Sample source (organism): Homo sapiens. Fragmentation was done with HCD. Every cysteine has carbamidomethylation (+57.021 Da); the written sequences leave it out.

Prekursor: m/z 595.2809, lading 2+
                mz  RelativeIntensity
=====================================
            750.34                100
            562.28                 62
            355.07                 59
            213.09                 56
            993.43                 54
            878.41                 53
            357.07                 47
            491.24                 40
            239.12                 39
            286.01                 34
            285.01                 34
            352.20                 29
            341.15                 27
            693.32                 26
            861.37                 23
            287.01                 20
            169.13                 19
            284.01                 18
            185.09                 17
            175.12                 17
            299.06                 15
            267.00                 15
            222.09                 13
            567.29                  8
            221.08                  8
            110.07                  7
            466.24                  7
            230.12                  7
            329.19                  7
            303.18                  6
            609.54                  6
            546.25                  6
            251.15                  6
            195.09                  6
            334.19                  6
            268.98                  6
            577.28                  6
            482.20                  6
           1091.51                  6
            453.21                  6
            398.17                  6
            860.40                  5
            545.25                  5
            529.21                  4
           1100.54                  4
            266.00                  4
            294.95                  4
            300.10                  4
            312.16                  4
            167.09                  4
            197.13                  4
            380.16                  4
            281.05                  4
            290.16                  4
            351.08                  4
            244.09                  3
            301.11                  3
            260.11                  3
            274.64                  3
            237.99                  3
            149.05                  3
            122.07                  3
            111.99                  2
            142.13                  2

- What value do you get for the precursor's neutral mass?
  It is 1188.547 Da, since (m/z − 1.00728) × 2 gives that value.

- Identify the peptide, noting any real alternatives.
  VPDQGMAGMQR (firm)

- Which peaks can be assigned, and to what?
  [(750.34, "y7"), (562.28, "y5"), (213.09, "internal PD"), (993.43, "y9"), (878.41, "y8"), (491.24, "y4"), (341.15, "internal PDQ"), (693.32, "y6"), (861.37, "y8-NH3"), (169.13, "a2"), (185.09, "internal PD-CO"), (175.12, "y1"), (303.18, "y2"), (545.25, "y5-NH3"), (529.21, "internal PDQGM"), (312.16, "b3"), (197.13, "b2"), (244.09, "internal DQ"), (301.11, "internal DQG"), (260.11, "internal MQ")]

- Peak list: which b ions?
  b2 and b3.

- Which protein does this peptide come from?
  Unconventional myosin-If (MYO1F, O00160), residues 1010 to 1020.